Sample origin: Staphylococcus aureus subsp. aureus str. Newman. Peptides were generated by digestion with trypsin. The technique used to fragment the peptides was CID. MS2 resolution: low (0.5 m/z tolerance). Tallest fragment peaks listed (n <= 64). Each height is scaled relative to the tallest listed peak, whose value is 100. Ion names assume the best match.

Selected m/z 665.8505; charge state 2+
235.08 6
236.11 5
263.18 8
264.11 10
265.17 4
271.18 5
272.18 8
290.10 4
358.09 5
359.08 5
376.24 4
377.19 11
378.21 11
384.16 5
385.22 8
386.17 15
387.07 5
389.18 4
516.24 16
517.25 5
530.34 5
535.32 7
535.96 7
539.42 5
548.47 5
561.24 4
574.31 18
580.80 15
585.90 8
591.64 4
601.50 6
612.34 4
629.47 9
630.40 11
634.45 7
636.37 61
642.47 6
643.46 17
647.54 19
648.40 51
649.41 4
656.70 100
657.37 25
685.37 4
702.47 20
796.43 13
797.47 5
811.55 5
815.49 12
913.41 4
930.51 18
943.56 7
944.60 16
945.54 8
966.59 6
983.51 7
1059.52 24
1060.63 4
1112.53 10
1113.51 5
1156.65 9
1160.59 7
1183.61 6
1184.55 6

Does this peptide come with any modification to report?
Yes, carbamidomethylation on the N-terminus.

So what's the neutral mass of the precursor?
M = (m/z − 1.00728) × 2 = 1329.686 Da.

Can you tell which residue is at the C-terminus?
Arginine (R).

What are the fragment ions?
272.18 (b2), 290.10 (y2), 389.18 (y3), 516.24 (b4), 530.34 (y9^2+), 574.31 (y5), 580.80 (y10^2+), 629.47 (b5), 656.70 (parent-H2O^2+), 685.37 (y6-NH3), 702.47 (y6), 796.43 (b7-H2O), 815.49 (y7), 913.41 (y8-NH3), 930.51 (y8), 1059.52 (y9), 1060.63 (y9 isotope), 1156.65 (b10), 1160.59 (y10)

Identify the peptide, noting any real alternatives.
(cam)-LTEDIQGKVDR
Est. probability: 85%

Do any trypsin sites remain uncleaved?
Cleavage was missed after K8, for a total of 1.

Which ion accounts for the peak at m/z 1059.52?
It is y9 at m/z 1059.52: the last 9 residues (EDIQGKVDR), charge 1+.